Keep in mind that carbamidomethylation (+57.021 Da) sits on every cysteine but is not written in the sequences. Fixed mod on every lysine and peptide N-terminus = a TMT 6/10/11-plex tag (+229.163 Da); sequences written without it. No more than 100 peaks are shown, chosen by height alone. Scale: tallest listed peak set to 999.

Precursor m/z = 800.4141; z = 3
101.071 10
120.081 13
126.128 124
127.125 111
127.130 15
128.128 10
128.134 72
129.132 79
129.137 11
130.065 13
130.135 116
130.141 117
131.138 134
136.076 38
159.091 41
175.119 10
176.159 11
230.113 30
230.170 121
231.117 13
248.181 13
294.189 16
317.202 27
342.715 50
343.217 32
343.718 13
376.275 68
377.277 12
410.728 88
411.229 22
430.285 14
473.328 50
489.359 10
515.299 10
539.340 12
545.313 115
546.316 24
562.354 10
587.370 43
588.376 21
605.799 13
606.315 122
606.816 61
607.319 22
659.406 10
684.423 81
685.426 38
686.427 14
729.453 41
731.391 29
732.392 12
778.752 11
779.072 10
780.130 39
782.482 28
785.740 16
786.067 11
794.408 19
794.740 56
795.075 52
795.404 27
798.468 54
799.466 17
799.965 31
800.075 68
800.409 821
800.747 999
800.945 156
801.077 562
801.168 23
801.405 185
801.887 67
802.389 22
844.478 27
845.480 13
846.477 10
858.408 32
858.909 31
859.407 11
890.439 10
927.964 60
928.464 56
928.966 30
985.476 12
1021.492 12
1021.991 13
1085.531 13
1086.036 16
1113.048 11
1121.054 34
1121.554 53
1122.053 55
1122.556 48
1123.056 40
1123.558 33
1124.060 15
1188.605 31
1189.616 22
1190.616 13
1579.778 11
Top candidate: no peptide assigned
Precursor neutral mass: 2398.220 Da

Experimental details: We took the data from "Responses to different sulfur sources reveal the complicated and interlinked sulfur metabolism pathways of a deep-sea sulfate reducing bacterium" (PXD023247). The sample was obtained from Oceanidesulfovibrio marinus. Conditions of this sample: run type: fraction series; strain: CS1; material: cells. The proteins were cleaved with trypsin. The mass spectrometer used was Q Exactive Plus, with HCD as the fragmentation method.